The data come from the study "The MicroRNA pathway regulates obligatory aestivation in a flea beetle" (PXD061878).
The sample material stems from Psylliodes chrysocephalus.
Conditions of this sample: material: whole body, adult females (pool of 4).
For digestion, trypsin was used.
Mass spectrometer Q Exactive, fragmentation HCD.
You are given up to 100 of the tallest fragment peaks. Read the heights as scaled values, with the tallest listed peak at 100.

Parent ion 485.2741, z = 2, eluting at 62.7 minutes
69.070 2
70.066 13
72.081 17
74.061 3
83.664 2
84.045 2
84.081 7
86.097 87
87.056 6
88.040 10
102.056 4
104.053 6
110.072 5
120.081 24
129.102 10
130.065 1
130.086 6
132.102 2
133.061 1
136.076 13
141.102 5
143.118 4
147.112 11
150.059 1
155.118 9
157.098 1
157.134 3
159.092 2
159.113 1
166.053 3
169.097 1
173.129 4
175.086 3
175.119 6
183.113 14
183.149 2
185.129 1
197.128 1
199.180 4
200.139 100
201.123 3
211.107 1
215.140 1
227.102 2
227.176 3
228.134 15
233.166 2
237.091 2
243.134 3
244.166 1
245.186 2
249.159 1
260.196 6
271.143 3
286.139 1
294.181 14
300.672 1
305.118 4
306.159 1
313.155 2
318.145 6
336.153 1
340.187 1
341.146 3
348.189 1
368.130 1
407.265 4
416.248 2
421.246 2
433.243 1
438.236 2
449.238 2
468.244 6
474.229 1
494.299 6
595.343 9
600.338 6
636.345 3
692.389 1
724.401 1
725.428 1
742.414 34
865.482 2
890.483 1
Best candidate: NIFTSLFK
Probability correct: 99%
Formula: C47H72N10O12 | Bonds covered: 6 of 7 | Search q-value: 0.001 | Protein: non-specific serine/threonine protein kinase (PSYICH_LOCUS15019, A0A9P0DEY9) | Location: 299-306 | Precursor neutral mass: 968.534 Da | Stretches of unproven order: N1-I2
Explained peaks:
ion	m/z
y1	147.112
y2	294.181
y3	407.265
y4	494.299
y5	595.343
y6	742.414
b2	228.134
y1-18	129.102
y1-17	130.086
y6-18	724.401
b2-17	211.107
a1	87.056
a2	200.139
int. SL-28	173.129
int. SL-18	183.113
int. SL	201.123
int. FTS-18	318.145
int. FTS	336.153
int. SLF	348.189
int. IFTS	449.238
immonium T	74.061
immonium K-17	84.081
immonium L/I	86.097
immonium F	120.081